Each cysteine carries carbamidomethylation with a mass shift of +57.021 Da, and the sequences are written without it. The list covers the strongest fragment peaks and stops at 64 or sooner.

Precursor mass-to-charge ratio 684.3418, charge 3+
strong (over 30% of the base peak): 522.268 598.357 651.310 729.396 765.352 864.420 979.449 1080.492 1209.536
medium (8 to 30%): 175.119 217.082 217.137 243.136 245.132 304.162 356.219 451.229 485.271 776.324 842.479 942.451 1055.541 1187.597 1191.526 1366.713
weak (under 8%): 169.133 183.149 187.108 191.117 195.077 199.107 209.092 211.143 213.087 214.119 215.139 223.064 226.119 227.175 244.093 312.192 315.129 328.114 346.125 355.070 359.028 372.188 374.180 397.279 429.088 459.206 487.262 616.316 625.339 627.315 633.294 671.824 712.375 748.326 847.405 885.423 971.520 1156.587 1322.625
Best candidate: NKELLMIETDVNEAFER (prob. 98%)
PTMs: none | Error: -0.3 ppm | Explained intensity: 82% | Backbone bonds with an ion: 14 of 16 | Protein: A-type ATP synthase subunit E (atpE, A0A060HIZ5) | Residues: 76-92 | Organism: Nitrososphaera viennensis | Residues the ladder does not order: N1-E3
Peak annotations:
765.352  y6
729.396  b6
1080.492  y9
522.268  y4
864.420  y7
1209.536  y10
979.449  y8
598.357  b5
651.310  y5
175.119  y1
842.479  b7
451.229  y3
243.136  b4(2+)
1191.526  y10-18
217.137  internal-LM-28
1055.541  b9-17
485.271  b4
356.219  internal-ELL
1187.597  b10
245.132  internal-LM
304.162  y2
217.082  internal-TD
487.262  internal-ELLM
328.114  internal-ETD-18
971.520  b8
244.093  internal-NE
372.188  b3
748.326  y6-17
226.119  y3(2+)
346.125  internal-ETD
1322.625  y11
227.175  internal-LL
459.206  internal-IETD
315.129  internal-NEA
214.119  internal-VN
712.375  b6-17
633.294  y5-18

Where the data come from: Biological source: Nitrososphaera viennensis EN76. Sample conditions: strain: EN76; material: cells; treatment: copper limitation (TETA chelator); time: 13 days; extract: TRIzol protein extract. Cleaved with trypsin. Spectrometer: Q Exactive Plus. Fragment m/z values are singly charged equivalents where a charge could be assigned, and as recorded otherwise.